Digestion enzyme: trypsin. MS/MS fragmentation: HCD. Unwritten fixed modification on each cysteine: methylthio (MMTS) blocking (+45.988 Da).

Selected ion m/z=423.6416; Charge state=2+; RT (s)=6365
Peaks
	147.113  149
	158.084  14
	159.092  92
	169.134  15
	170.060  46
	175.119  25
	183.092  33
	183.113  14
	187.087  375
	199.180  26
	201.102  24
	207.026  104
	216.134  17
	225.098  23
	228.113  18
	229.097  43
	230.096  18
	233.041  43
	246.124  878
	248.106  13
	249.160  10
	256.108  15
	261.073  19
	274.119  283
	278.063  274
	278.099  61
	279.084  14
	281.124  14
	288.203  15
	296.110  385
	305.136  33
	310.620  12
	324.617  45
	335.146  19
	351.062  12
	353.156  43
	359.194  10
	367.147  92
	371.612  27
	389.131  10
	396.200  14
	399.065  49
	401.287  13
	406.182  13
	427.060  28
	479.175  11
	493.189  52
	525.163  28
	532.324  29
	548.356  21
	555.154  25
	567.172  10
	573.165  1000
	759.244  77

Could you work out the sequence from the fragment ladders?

Precursor at m/z 423.6416 and 2+, hence neutral mass 845.269 Da.

y ladder as read from the C-terminus, with water plus a proton (19.018) as the base:
y1 147.113: +128.095 = K
y2 296.110: +148.997 = C(+45.99)
y3 367.147: +71.037 = A
y5 573.165: +206.018 = a mass that would fit C(+45.99) + G
y6 759.244: +186.079 = W
Gap between the last y ion and the whole peptide (MH+): 87.03 = S

So far the sequence reads SW[gap 206.018]ACK, with masses in place of the unread parts.

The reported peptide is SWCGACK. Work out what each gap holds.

- C(mmts)G: calculated 206.018, observed 206.018
The peptide's calculated mass is 845.269 Da.

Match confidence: 95%
Fragment assignments:
* 573.165 = y5
* 246.124 = a2
* 296.110 = y2
* 274.119 = b2
* 278.063 = int. CGA
* 147.113 = y1
* 207.026 = int. CG
* 159.092 = imm W
* 367.147 = y3
* 759.244 = y6
* 278.099 = y2-H2O
* 427.060 = int. CGAC
* 371.612 = y6-NH3^2
* 256.108 = b2-H2O
* 279.084 = y2-NH3